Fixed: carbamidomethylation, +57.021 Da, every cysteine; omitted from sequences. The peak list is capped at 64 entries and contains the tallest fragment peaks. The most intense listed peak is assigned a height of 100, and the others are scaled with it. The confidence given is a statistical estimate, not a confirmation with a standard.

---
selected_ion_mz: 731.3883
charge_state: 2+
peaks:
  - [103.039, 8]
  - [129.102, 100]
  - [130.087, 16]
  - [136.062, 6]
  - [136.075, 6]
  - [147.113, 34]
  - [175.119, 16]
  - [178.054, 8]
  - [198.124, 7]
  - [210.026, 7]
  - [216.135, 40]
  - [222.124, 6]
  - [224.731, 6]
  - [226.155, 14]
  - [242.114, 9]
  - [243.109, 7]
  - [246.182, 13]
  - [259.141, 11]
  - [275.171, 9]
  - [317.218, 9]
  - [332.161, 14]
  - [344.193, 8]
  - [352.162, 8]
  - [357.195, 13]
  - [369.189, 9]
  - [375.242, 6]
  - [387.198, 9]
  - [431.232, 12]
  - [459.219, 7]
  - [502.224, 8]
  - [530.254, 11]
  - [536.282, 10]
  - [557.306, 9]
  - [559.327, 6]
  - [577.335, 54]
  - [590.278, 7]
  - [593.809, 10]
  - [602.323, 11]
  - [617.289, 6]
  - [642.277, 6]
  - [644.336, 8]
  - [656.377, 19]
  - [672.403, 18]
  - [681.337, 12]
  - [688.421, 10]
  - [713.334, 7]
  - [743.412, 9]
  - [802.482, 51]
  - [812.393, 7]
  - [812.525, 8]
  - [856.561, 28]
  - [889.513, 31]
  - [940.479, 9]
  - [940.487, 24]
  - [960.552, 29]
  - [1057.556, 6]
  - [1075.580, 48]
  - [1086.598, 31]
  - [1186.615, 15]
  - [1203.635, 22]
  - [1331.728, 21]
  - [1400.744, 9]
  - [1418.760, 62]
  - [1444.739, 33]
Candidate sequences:
* [Carbamyl]-SKQDASPKPYAVK, more likely than not, 80%
Observed mass: 1460.762 Da
Peaks accounted for: {"147.113": "y1", "246.182": "y2", "317.218": "y3", "577.335": "y5", "802.482": "y7", "889.513": "y8", "960.552": "y9", "1075.580": "y10", "1203.635": "y11", "602.323": "y11^2", "1331.728": "y12", "259.141": "b2", "387.198": "b3", "502.224": "b4", "129.102": "y1-H2O", "130.087": "y1-NH3", "1057.556": "y10-H2O", "1186.615": "y11-NH3", "593.809": "y11-NH3^2", "242.114": "b2-NH3", "369.189": "b3-H2O", "642.277": "b6-H2O", "226.155": "int(PK)", "332.161": "int(PYA)", "431.232": "int(PYAV)", "557.306": "int(PKPYA)", "656.377": "int(PKPYAV)", "136.075": "Imm-Y"}

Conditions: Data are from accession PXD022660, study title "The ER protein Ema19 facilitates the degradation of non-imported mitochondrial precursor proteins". The study's record names Chlamydomonas reinhardtii and Saccharomyces cerevisiae. Sample details: material: cell lysate; medium: full medium with 2% glucose; extract: GFP-Trap co-immunoprecipitation, on-bead tryptic digest. Digest: trypsin. Instrument | Q Exactive HF. The peak lists were processed by MaxQuant, which moves fragments of known charge to their 1+ m/z.